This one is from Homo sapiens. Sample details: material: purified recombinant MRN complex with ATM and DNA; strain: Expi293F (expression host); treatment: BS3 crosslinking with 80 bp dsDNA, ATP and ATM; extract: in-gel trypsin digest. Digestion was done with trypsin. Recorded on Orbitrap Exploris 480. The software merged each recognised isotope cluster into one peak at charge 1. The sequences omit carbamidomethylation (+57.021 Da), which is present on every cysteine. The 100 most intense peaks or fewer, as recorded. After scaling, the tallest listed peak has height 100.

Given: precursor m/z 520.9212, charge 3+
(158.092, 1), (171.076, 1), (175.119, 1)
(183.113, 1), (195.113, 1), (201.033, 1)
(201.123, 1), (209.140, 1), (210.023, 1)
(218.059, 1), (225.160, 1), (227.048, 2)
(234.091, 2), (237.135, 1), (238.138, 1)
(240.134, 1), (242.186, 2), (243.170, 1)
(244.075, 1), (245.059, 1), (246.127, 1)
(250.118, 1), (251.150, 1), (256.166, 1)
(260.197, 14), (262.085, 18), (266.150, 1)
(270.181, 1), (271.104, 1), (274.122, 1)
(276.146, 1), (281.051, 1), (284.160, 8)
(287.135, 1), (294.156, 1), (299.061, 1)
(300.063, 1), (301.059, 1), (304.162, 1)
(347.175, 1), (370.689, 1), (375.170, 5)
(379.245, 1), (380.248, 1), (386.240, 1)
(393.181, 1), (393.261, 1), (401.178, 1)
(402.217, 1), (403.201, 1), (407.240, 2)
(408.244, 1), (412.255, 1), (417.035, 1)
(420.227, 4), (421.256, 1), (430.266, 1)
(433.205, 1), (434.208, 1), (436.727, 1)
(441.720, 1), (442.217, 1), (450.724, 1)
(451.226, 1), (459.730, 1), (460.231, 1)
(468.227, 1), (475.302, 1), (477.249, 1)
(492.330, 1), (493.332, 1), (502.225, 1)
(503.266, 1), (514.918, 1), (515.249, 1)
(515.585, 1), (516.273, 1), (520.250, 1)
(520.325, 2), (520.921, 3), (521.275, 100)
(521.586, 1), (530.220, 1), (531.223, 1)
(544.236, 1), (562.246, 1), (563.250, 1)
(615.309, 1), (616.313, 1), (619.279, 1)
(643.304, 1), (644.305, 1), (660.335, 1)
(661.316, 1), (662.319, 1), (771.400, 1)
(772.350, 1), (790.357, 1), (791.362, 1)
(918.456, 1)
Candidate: RN[+0.9840]EELKEVEEER 0.90
PTMs: deamidation on N2
Matched intensity: 8%
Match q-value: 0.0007
From protein: DNA repair protein RAD50 (RAD50, Q92878)
Taxon: Homo sapiens
Measured neutral mass: 1559.742 Da
Residues the ladder does not order: R1-E3
What each peak is: 175.119 is y1, 304.162 is y2, 433.205 is y3, 562.246 is y4, 661.316 is y5, 790.357 is y6, 918.456 is y7, 459.730 is y7^2, 516.273 is y8^2, 401.178 is b3, 530.220 is b4, 643.304 is b5, 771.400 is b6, 450.724 is b7^2, 158.092 is y1-17, 287.135 is y2-17, 544.236 is y4-18, 772.350 is y6-18, 441.720 is b7-18^2, 502.225 is a4, 615.309 is a5, 514.918 is precursor-18^3, 515.249 is precursor-17^3, 520.921 is precursor^3, 434.208 is y3 isotope, 451.226 is b7^2 isotope, 460.231 is y7^2 isotope, 515.585 is precursor-17^3 isotope, 531.223 is b4 isotope, 563.250 is y4 isotope, 616.313 is a5 isotope, 644.305 is b5 isotope, 662.319 is y5 isotope, 791.362 is y6 isotope